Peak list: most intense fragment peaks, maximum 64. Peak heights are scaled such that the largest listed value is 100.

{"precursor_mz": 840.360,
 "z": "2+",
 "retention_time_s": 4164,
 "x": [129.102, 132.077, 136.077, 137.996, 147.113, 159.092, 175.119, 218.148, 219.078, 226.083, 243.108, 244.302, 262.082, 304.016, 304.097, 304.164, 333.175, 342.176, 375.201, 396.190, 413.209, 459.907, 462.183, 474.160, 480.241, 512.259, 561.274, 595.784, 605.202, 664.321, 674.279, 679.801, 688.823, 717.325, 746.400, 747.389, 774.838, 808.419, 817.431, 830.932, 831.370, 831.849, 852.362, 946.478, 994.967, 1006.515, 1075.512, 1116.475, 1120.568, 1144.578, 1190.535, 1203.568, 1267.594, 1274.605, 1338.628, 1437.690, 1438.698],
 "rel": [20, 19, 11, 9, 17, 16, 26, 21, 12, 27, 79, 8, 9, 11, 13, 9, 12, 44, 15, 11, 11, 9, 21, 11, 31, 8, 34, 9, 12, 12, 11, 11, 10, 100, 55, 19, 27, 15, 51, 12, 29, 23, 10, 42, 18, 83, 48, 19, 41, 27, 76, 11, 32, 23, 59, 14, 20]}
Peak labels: 159.092: imm W, 175.119: y1, 219.078: a2, 304.097: b3, 304.164: y2, 375.201: y3, 474.160: internal DGWD, 561.274: y4, 595.784: y10++, 605.202: b5, 679.801: y11-H2O++, 688.823: y11++, 717.325: y12++, 746.400: y6, 774.838: y13++, 817.431: y7, 831.370: prec-H2O++, 831.849: prec-NH3++, 946.478: y8, 1075.512: y9, 1190.535: y10
Suggested sequence: MDGWDEEAGKWAER
P(correct): 99%
Molecular formula: C72H102N20O25S
Calculated mass: 1678.7046 Da
Neutral mass: 1678.705 Da
Order taken from the database: G9-K10
Probably co-isolated: NQVAM(ox)NPTNTIFDAK, charge 2, m/z 840.41; its peaks: 147.113: y1, 218.148: y2, 243.108: b2, 333.175: y3, 342.176: b3, 808.419: y7, 1006.515: y9, 1120.568: y10, 1267.594: y11, 1338.628: y12

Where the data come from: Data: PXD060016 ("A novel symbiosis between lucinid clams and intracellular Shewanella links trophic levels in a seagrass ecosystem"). The sample: organism: Loripes orbiculatus with symbionts (Candidatus Thiodiazotropha taylori, Shewanella sp.); material: gill tissue; setting: intertidal seagrass sediment. Proteins were proteolysed with trypsin. Data were collected with HCD fragmentation on Q Exactive HF.